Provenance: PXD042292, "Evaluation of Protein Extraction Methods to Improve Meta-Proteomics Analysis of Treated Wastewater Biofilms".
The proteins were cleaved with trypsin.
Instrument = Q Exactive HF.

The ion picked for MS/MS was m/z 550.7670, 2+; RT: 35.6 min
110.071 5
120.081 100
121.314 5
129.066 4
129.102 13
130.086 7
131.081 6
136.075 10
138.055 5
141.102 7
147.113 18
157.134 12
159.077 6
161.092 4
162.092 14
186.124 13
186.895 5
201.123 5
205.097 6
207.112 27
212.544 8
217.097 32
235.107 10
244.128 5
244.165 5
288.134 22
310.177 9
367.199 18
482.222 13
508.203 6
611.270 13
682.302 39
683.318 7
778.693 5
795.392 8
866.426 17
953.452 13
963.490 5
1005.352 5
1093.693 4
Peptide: FSAIAEDGYK (firm)
Modifications: none
Chemical formula: C50H73N11O17
Calculated mass: 1099.5186 Da
Precursor error: +0.8 ppm
Intensity explained: 74%
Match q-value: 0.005
Stretches of unproven order: none
Ions assigned:
147.113  y(1)
310.177  y(2)
367.199  y(3)
482.222  y(4)
611.270  y(5)
682.302  y(6)
795.392  y(7)
866.426  y(8)
953.452  y(9)
235.107  b(2)
129.102  y(1)-H2O
130.086  y(1)-NH3
217.097  b(2)-H2O
288.134  b(3)-H2O
207.112  a(2)
131.081  internal-SA-CO
159.077  internal-SA
120.081  Imm-F
136.075  Imm-Y